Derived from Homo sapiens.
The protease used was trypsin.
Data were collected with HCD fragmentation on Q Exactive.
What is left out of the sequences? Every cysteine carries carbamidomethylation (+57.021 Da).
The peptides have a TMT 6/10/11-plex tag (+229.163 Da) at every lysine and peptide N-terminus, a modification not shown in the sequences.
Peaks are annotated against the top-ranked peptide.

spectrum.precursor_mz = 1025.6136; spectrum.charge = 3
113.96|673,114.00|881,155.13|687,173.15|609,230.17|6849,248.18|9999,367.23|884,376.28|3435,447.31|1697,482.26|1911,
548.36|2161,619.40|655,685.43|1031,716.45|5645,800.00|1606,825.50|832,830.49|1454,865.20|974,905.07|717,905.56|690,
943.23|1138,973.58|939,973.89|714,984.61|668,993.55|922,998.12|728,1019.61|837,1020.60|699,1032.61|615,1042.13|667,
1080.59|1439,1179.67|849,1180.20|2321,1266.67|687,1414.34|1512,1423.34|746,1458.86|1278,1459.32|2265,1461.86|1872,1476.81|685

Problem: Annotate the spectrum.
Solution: 376.28 (y1 +K); 447.31 (y2 +A); 548.36 (y3 +T); 619.40 (y4 +A); 716.45 (y5 +P); 830.49 (y6 +N); 993.55 (y7 +Y); 1080.59 (y8 +S); 1179.67 (y9 +V); 1266.67 (y10 +S); 1476.81 (y12 +PI); 800.00 (b8(2+)); 905.07 (b10(2+) +PI); 998.12 (b12(2+) +SV); 1180.20 (b15(2+) +SYN); 1032.61 (b13-H2O(2+)); 1019.61 (p-H2O(3+)); 230.17 (intact tag)

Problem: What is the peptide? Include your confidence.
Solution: TKHDTSLKPISVSYNPATAK
Confidence in the match: 90%

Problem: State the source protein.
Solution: Carbonic anhydrase 1 (CA1, P00915), residues 39 to 58.

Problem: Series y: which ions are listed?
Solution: y1, y2, y3, y4, y5, y6, y7, y8, y9, y10 and y12.

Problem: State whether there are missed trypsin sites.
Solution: Uncut after K2; total 1.

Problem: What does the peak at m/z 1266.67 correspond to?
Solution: Assignment for m/z 1266.67: y10, i.e. the last 10 residues (SVSYNPATAK), charge 1+.